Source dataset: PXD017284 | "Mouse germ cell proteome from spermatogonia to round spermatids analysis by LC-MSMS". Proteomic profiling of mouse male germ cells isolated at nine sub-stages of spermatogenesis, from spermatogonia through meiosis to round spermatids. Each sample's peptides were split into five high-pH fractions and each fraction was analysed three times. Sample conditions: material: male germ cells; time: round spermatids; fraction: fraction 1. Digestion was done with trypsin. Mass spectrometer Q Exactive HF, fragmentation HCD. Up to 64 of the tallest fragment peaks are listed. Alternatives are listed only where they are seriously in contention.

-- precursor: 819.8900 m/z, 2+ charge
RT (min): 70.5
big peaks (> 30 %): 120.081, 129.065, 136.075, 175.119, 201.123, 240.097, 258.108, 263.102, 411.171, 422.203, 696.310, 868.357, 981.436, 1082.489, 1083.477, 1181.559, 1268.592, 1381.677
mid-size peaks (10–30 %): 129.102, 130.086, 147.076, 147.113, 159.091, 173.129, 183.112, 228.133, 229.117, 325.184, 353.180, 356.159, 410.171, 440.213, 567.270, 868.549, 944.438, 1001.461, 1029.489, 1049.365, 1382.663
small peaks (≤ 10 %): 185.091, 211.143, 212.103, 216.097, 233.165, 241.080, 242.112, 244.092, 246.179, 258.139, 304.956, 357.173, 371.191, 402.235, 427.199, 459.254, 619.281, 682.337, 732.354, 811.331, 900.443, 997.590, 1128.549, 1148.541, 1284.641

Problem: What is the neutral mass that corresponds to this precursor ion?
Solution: 1637.765 Da [(m/z − 1.00728) × 2].

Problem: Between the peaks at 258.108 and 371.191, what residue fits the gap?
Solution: The observed gap, 113.083, agrees with the residue mass of leucine or isoleucine (L/I), 113.084.

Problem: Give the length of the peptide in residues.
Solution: A total of 14 residues.

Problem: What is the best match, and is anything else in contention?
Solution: EQISVTLGDEMFNR 99%

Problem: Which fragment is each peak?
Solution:
175.119,y1
567.270,y4
696.310,y5
811.331,y6
868.357,y7
981.436,y8
1082.489,y9
1181.559,y10
1268.592,y11
1381.677,y12
258.108,b2
371.191,b3
682.337,y12-H2O^2+
240.097,b2-H2O
241.080,b2-NH3
353.180,b3-H2O
440.213,b4-H2O
173.129,internal-IS-CO
183.112,internal-IS-H2O
201.123,internal-IS
120.081,immonium F

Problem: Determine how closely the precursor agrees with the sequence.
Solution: Theory gives m/z 819.8932; the error is then -3.9 ppm.

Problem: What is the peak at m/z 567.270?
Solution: At m/z 567.270: y4, corresponding to the last 4 residues (MFNR), charge 1+.

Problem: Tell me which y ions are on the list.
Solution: y1, y4, y5, y6, y7, y8, y9, y10, y11 and y12.